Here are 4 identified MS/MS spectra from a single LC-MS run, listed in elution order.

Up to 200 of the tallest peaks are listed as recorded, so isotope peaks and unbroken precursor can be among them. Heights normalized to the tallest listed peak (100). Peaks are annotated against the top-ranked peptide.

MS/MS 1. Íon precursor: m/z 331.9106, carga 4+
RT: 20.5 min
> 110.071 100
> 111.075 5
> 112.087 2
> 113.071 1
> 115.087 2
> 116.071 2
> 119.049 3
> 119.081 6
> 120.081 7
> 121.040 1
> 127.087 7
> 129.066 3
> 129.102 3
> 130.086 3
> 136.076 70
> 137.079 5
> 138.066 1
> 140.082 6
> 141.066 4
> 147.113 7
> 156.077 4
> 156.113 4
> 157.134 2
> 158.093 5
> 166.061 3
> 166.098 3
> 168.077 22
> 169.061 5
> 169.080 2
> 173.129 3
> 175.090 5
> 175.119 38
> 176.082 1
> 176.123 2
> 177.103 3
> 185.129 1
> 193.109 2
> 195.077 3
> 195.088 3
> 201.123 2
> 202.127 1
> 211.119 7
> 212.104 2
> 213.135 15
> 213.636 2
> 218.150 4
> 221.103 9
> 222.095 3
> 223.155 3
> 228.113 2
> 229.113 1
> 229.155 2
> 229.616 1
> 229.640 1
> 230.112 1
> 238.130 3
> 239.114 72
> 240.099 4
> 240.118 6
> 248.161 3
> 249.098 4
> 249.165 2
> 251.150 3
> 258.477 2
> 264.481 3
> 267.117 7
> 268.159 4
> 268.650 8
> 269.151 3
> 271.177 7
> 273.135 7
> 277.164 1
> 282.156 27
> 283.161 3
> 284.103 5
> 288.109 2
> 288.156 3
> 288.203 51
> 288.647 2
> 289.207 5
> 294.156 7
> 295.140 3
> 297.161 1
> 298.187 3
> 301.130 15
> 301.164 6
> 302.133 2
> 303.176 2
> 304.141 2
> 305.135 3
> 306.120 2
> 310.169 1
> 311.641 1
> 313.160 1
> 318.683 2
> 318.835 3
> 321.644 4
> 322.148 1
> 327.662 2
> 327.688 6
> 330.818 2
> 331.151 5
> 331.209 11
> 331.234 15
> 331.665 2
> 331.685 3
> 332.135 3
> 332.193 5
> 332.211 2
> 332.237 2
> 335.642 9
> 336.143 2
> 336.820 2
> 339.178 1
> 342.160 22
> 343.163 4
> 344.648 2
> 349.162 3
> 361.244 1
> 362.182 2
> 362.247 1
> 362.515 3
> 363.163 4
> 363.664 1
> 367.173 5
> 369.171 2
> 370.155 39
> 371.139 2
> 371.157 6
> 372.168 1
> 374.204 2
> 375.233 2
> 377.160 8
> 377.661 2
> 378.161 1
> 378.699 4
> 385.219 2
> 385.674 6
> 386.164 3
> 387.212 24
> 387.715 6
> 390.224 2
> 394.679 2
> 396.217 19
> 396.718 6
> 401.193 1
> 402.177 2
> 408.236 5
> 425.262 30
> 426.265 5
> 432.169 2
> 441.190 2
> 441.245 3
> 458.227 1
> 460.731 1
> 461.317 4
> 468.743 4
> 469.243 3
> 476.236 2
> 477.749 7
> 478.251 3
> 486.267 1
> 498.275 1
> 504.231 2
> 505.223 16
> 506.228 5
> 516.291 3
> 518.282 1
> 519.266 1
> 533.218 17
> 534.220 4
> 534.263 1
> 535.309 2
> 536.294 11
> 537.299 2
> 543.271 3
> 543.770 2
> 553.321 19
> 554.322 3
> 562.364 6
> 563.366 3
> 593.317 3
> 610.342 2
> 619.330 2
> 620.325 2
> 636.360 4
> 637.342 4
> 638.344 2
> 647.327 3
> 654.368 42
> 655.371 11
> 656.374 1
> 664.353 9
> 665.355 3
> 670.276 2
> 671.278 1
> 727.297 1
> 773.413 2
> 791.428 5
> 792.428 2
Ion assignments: H immonium (110.07); H immonium isotope (111.08); R-17 immonium (112.09); internal-GA (129.07); Y immonium (136.08); Y immonium isotope (137.08); a2 (141.07); y1-17 (158.09); b2 (169.06); y1 (175.12); y1 isotope (176.12); internal-HT-28 (211.12); a3 (212.10); y3^2 (213.14); y3^2 isotope (213.64); internal-HT-18 (221.10); internal-HL-28 (223.16); internal-TQ (230.11); internal-HT (239.11); b3 (240.10); internal-HT isotope (240.12); internal-HL (251.15); y6^3 (264.48); y4-17^2 (268.65); y4-17^2 isotope (269.15); y2-17 (271.18); internal-YH-28 (273.14); y4^2 (277.16); y2 (288.20); y2 isotope (289.21); internal-YH (301.13); internal-YH isotope (302.13); y5-18^2 (318.68); y7^3 (318.84); y5^2 (327.69); internal-HTQ-18 (349.16); y8^3 (362.52); internal-HTQ (367.17); b4 (371.14); y6-18^2 (387.21); y6-18^2 isotope (387.72); y6^2 (396.22); y6^2 isotope (396.72); internal-YHT (402.18); y3-17 (408.24); y3 (425.26); y3 isotope (426.27); internal-MYH (432.17); y7-18^2 (468.74); y7-18^2 isotope (469.24); y7^2 (477.75); y7^2 isotope (478.25); internal-HTQH (504.23); internal-MYHT (533.22); internal-MYHT isotope (534.22); y8-18^2 (534.26); y4-18 (535.31); y4-17 (536.29); y4-17 isotope (537.30); y8^2 (543.27); y8^2 isotope (543.77); y4 (553.32); y4 isotope (554.32); y5-18 (636.36); y5-17 (637.34); y5-17 isotope (638.34); y5 (654.37); y5 isotope (655.37); y5 2nd isotope (656.37); y6-18 (773.41); y6 (791.43); y6 isotope (792.43)
Proposed peptide: (-17.03)-QGAMYHTQHLR
ID confidence: 0.99

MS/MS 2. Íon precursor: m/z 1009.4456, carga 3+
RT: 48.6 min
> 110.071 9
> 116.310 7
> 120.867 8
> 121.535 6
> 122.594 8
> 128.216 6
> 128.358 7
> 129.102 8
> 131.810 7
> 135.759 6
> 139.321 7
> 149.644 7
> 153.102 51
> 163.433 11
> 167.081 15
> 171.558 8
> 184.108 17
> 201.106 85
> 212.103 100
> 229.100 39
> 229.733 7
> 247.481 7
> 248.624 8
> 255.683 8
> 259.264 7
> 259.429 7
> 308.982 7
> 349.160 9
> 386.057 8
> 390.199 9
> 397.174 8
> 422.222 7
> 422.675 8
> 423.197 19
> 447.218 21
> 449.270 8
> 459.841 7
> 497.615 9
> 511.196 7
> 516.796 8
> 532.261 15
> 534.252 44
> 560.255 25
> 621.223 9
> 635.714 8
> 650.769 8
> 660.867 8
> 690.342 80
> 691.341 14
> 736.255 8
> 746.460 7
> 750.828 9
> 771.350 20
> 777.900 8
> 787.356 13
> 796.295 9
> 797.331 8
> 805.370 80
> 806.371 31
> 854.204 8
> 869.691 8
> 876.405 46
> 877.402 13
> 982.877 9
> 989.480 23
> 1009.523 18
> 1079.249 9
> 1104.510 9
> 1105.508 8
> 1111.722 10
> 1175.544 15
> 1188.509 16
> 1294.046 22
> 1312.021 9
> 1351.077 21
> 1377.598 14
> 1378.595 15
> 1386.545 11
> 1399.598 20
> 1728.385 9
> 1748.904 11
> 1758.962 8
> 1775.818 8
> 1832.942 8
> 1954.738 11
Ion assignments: H immonium (110.07); y1-18 (129.10); internal-PN-28 (184.11); a2 (201.11); internal-PN (212.10); b2 (229.10); y4 (390.20); internal-PNPN (423.20); y5 (447.22); y6 (534.25); y8 (690.34); y8 isotope (691.34); y9-18 (787.36); y9 (805.37); y9 isotope (806.37); y10 (876.41); y10 isotope (877.40); y11 (989.48); y12 (1104.51); y12 isotope (1105.51); y13 (1175.54); y25^2 (1188.51); y27^2 (1294.05); y28^2 (1351.08); y15 (1377.60); y15 isotope (1378.60); y29^2 (1399.60)
Proposed peptide: PMPNPNPN(+0.98)HPSSSGSFSDADLADGVSGGEGK
ID confidence: 0.85
Also possible: something unlisted, probability 0.15

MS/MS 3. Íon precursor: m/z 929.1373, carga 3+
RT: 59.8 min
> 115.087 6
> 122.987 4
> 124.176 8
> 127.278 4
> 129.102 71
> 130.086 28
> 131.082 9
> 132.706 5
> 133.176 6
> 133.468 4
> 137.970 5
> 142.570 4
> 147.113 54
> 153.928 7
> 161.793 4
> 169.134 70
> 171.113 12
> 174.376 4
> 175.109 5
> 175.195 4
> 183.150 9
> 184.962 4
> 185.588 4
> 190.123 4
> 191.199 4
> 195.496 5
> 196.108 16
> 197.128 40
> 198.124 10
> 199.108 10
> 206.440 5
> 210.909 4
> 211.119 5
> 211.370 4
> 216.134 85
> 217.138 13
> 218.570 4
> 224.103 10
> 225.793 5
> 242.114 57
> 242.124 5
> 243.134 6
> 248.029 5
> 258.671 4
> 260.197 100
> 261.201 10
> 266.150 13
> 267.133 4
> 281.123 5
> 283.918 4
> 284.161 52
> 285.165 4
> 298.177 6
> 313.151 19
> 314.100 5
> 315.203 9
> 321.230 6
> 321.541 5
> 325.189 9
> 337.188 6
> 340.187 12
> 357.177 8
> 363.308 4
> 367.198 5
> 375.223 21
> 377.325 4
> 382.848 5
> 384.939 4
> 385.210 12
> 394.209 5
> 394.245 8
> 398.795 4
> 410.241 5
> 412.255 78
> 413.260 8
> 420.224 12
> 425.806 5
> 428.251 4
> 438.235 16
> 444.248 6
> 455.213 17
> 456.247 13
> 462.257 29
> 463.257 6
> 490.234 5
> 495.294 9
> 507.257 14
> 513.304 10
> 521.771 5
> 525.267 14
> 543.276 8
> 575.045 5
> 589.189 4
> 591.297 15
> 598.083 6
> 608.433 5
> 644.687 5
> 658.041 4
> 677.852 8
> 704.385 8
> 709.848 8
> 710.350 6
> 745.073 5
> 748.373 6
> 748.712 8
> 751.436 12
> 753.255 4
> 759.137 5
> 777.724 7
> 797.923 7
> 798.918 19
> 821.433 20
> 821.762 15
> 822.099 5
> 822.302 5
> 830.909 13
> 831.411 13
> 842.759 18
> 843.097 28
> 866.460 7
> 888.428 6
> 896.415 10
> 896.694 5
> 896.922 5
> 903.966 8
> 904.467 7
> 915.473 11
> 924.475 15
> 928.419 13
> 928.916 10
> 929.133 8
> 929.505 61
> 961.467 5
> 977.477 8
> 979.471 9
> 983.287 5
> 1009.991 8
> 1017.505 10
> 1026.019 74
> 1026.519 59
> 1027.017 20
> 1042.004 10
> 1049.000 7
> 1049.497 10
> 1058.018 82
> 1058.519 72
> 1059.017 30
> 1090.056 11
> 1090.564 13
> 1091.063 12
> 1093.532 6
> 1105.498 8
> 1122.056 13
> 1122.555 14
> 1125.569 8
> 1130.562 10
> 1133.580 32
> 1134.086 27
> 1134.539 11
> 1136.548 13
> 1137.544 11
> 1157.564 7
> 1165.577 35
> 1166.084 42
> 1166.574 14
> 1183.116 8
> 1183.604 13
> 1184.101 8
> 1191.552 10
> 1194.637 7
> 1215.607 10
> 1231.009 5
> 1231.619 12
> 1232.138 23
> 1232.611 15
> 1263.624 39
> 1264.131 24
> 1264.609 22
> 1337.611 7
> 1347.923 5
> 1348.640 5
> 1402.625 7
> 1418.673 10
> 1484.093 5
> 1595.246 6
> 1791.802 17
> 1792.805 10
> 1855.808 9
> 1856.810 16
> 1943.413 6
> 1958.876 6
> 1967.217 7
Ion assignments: y1-18 (129.10); y1-17 (130.09); a2 (131.08); y1 (147.11); b3-18 (242.11); y2 (260.20); y2 isotope (261.20); internal-PVS-18 (266.15); internal-PVS (284.16); internal-PVS isotope (285.17); internal-TPV (298.18); internal-VSK (315.20); internal-PLE (340.19); b4 (357.18); y3 (375.22); internal-TPVS (385.21); internal-PVSK (412.26); internal-PVSK isotope (413.26); a5 (428.25); b5-18 (438.24); y4-18 (444.25); internal-PLED (455.21); b5 (456.25); y4 (462.26); y4 isotope (463.26); y8^2 (490.23); b6-18 (525.27); b6 (543.28); y5 (591.30); y12-64^2 (677.85); y6 (704.39); y12^2 (709.85); y12^2 isotope (710.35); b15^2 (797.92); y14-64^2 (798.92); y14^2 (830.91); y14^2 isotope (831.41); y22^3 (842.76); y22^3 isotope (843.10); y15^2 (888.43); b17^2 (903.97); b17^2 isotope (904.47); y8-64 (915.47); prec^3 (929.13); y8-18 (961.47); b18^2 (977.48); y8 (979.47); y18-64^2 (1026.02); y18-64^2 isotope (1026.52); y18-64^2 2nd isotope (1027.02); y18-18^2 (1049.00); y18-17^2 (1049.50); y18^2 (1058.02); y18^2 isotope (1058.52); y18^2 2nd isotope (1059.02); y19-64^2 (1090.06); y19-64^2 isotope (1090.56); y19-64^2 2nd isotope (1091.06); y19^2 (1122.06); y19^2 isotope (1122.56); b11 (1125.57); y20-64^2 (1133.58); y20-64^2 isotope (1134.09); y20^2 (1165.58); y20^2 isotope (1166.08); y10 (1191.55); b23^2 (1263.62); b23^2 isotope (1264.13); y12 (1418.67)
Proposed peptide: GTTPVSKPLEDIEARPDM(+15.99)QLESDLK
ID confidence: 0.99

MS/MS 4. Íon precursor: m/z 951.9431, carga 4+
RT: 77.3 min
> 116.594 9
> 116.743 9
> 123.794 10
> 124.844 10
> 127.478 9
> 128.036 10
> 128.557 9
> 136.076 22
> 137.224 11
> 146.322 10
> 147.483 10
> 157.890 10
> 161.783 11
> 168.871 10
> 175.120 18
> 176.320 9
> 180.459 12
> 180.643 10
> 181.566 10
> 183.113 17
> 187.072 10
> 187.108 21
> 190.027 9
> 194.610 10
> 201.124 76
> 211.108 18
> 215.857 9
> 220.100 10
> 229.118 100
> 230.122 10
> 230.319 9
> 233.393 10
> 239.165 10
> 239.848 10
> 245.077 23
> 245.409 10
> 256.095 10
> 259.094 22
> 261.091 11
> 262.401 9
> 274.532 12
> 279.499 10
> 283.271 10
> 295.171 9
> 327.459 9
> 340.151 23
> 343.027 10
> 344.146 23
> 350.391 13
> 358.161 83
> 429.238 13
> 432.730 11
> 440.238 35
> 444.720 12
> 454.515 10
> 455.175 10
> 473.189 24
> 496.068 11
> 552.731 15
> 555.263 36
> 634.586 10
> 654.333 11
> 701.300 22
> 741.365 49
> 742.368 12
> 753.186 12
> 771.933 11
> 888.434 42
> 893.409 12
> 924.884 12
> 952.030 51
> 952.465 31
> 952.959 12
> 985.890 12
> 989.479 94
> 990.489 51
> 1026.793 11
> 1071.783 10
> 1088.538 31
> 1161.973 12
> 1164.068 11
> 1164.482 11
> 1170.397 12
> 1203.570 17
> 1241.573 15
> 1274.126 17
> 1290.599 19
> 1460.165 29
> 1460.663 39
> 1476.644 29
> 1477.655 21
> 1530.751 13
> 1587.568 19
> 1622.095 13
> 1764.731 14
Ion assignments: Y immonium (136.08); y1 (175.12); internal-EG (187.07); internal-VS (187.11); a2 (201.12); b2-18 (211.11); b2 (229.12); b2 isotope (230.12); internal-ED (245.08); internal-EE (259.09); b3-18 (340.15); internal-VED (344.15); b3 (358.16); y3 (440.24); y7^2 (444.72); internal-EVED (473.19); y4 (555.26); y5 (654.33); b6 (701.30); y6 (741.37); y6 isotope (742.37); y7 (888.43); y8 (989.48); y8 isotope (990.49); y9 (1088.54); y10 (1203.57); y11 (1290.60)
Proposed peptide: VEEVEDVSPGPWGLVKEEEGYGESDVTFSVN(+0.98)QHR
ID confidence: 0.85
Also possible: something unlisted, probability 0.15

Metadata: Biological source: Homo sapiens. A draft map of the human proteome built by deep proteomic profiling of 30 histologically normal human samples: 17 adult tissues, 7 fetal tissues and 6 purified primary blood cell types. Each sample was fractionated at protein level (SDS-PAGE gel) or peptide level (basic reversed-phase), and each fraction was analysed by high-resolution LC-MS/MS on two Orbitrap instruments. Sample details: clinical group: histologically normal; time: adult; material: urinary bladder; extract: basic reversed-phase peptide fractionation; method: basic reversed-phase fractionation, LTQ Orbitrap Elite; fraction: 02. Digestion of the proteins employed trypsin. Ion dissociation was performed by HCD.